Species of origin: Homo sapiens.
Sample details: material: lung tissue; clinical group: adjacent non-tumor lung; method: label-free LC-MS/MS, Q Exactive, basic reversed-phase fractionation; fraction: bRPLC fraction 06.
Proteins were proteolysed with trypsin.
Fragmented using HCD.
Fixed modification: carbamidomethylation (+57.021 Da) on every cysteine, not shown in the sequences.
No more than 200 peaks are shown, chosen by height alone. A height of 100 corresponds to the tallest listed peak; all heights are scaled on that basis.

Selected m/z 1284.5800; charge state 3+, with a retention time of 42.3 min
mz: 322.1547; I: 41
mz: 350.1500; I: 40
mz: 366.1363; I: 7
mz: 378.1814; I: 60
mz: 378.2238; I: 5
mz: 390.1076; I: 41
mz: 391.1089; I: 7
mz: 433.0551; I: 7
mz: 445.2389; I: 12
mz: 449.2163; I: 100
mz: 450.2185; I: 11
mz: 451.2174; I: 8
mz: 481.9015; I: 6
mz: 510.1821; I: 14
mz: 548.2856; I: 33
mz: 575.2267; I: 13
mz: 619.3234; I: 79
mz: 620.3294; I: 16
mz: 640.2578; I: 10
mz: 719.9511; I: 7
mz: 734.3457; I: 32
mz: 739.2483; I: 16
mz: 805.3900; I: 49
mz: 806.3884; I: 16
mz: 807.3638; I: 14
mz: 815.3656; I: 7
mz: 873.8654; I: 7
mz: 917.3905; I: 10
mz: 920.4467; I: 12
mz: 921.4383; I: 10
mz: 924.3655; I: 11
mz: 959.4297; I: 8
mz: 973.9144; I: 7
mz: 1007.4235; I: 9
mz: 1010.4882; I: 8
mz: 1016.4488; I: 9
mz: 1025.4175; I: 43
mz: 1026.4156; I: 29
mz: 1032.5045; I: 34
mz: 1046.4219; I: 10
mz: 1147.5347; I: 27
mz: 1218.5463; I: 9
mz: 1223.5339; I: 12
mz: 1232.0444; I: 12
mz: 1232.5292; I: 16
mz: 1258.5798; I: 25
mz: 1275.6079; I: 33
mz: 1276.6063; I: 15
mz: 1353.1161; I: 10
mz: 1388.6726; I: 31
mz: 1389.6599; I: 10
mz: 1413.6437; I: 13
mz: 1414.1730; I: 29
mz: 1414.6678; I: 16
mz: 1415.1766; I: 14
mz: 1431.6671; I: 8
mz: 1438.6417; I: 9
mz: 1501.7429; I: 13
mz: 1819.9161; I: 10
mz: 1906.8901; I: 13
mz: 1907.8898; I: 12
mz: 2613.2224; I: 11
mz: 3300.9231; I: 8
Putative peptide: YWCNDGKTPGAVN(deam)ACHLSCSALLQDNIADAVACAK (99%)
Mods: deamidation on N13
Formula: C161H251N47O55S4
Monoisotopic mass: 3850.7172 Da
Cleavages seen: 18 of 34
Source protein: Lysozyme C (LYZ, P61626)
Protein positions: 81-115
Protein's organism: Homo sapiens
Peak labels:
ion	m/z
y3	378.1814
y4	449.2163
y5	548.2856
y6	619.3234
y7	734.3457
y8	805.3900
y10	1032.5045
y11	1147.5347
y12	1275.6079
y13	1388.6726
y14	1501.7429
y18	1906.8901
y19²⁺	1010.4882
y27²⁺	1414.1730
b2	350.1500
b3	510.1821
b5	739.2483
b7	924.3655
b8	1025.4175
b22²⁺	1232.5292
b24²⁺	1353.1161
y12-NH3	1258.5798
b8-H2O	1007.4235
b22-H2O²⁺	1223.5339
a2	322.1547
int CND	390.1076
int CND+i	391.1089
y4+i	450.2185
y6+i	620.3294
y8+i	806.3884
b8+i	1026.4156
y12+i	1276.6063
y27²⁺+i	1414.6678
y27²⁺+2i	1415.1766
y18+i	1907.8898